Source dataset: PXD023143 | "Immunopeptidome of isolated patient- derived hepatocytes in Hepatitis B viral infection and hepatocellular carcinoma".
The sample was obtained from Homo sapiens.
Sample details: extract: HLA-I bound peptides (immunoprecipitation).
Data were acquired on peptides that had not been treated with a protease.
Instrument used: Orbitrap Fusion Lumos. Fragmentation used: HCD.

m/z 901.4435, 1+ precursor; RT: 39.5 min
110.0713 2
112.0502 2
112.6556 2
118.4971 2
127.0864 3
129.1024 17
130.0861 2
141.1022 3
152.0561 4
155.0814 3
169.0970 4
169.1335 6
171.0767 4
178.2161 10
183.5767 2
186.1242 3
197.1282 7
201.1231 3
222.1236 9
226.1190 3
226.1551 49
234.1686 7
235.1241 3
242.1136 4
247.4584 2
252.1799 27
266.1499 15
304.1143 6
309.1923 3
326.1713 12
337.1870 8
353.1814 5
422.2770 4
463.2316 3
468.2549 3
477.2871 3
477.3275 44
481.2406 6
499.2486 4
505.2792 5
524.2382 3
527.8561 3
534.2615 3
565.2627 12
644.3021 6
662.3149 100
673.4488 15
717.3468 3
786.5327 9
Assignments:
141.1022 → a2
169.0970 → b2
266.1499 → internal PAP
309.1923 → a4
337.1870 → b4
353.1814 → internal PPAS
481.2406 → internal PPASQ
505.2792 → b6
565.2627 → y5
644.3021 → y6-H2O
662.3149 → y6
Peptide matches:
* APAPPASQY (prob. 80%)
* APAPPQFSS (prob. 15%)
More than one peptide fits the precursor and some of the fragments.
Measured neutral mass: 900.436 Da